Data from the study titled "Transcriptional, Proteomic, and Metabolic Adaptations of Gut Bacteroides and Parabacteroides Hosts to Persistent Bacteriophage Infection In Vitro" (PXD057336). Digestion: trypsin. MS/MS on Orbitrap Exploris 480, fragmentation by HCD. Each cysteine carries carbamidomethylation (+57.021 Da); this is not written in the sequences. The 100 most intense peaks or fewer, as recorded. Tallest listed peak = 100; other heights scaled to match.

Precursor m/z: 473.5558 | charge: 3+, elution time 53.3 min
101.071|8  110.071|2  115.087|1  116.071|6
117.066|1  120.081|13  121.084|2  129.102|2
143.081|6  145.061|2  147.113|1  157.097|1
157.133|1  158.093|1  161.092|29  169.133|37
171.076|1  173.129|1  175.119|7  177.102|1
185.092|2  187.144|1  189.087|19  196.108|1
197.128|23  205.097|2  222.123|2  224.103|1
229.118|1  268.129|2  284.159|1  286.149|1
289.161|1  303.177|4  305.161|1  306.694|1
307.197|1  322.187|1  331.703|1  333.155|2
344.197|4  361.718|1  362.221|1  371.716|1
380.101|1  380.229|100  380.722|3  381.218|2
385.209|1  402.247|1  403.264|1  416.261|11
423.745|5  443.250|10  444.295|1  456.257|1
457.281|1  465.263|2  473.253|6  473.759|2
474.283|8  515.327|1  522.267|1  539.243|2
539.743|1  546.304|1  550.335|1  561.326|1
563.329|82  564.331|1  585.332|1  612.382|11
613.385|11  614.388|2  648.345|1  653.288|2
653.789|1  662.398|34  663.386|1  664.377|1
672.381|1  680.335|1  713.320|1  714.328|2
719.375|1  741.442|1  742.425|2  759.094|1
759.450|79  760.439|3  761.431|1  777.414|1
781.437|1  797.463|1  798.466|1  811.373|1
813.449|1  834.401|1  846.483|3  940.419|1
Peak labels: y(1) +R at 175.12 | y(2) +F at 322.19 | y(4) +AE at 522.27 | y(6) +SA at 680.34 | y(7) +M at 811.37 | y(8) +E at 940.42 | y(9) 2+ +H at 539.24 | y(11) 2+ +PM at 653.29 | y(1)-NH3 at 158.09 | y(2)-NH3 at 305.16 | Imm-H at 110.07 | Imm-F at 120.08 | Imm-F 13C at 121.08 | y(9) 2+ 13C at 539.74 | y(11) 2+ 13C at 653.79
Interpretation: IPMHEMSAAEFR [0.90]
Molecular formula: C61H95N17O18S2
Mass error: -1.9 ppm
Share of listed intensity explained: 6%
Bond coverage: 8 of 11
Neutral mass: 1417.646 Da
Order not fixed by the main ion series: P2-M3, S7-A8, A9-E10
Probably mixed in: TSPVFLQR (2+, m/z 474.27): b(2) at 189.09 | y(2) at 303.18 | b(4) at 385.21 | y(3) at 416.26 | y(4) at 563.33 | y(5) at 662.40 | y(6) at 759.45 | y(7) at 846.48